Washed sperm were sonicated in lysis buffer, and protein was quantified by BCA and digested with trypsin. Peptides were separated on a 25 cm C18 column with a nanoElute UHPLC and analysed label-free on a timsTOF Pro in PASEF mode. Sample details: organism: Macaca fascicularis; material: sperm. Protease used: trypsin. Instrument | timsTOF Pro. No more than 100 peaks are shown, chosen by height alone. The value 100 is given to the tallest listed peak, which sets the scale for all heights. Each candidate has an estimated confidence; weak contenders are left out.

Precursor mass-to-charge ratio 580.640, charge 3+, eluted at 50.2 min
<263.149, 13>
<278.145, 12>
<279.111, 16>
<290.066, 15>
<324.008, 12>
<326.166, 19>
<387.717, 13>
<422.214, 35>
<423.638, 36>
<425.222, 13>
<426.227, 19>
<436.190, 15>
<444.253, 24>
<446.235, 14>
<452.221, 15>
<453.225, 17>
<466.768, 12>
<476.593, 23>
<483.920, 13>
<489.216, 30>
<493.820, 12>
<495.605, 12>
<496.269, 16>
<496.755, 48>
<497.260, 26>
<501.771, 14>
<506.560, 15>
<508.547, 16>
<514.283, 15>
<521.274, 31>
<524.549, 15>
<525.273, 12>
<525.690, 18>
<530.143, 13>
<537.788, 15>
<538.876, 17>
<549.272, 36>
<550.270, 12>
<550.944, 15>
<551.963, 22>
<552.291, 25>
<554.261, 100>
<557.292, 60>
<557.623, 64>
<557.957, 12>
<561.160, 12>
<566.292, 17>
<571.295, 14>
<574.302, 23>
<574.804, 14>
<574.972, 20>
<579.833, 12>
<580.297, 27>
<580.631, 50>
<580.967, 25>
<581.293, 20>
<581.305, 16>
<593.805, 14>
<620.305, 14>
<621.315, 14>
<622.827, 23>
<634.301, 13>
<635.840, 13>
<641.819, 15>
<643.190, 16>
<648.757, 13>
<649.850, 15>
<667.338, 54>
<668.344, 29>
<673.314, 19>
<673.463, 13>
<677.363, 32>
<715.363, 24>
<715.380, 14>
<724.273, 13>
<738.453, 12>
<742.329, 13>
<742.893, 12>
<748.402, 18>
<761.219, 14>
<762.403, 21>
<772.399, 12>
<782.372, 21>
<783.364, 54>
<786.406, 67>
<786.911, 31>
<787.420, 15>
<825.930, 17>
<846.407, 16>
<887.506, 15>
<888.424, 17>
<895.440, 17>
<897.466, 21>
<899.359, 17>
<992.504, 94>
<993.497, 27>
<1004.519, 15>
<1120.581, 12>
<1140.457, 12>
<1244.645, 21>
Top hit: APSGHGLKPLDIEFMK - 0.99
Mods: none | Calculated mass: 1738.9076 Da | Intensity explained: 36% | Bonds covered: 9 of 15 | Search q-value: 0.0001 | Measured neutral mass: 1738.898 Da | Order taken from the database: A1-P2, G4-L7, F14-K16
Fragment ions: 326.166 [int(PLD)] | 425.222 [y3] | 436.190 [int(PSGHG)] | 489.216 [b6-H2O] | 496.755 [y8^2] | 497.260 [y8^2 13C] | 549.272 [int(PSGHGL)] | 550.270 [int(PSGHGL) 13C] | 552.291 [y9-NH3^2] | 554.261 [y4] | 574.972 [parent-NH3^3] | 620.305 [b7] | 649.850 [b13-NH3^2] | 667.338 [y5] | 668.344 [y5 13C] | 715.363 [int(PLDIEF)] | 742.893 [y13^2] | 748.402 [b8] | 782.372 [y6] | 786.406 [y14^2] | 786.911 [y14^2 13C] | 787.420 [y14^2 13C2] | 825.930 [y15-H2O^2] | 895.440 [y7] | 992.504 [y8] | 1120.581 [y9]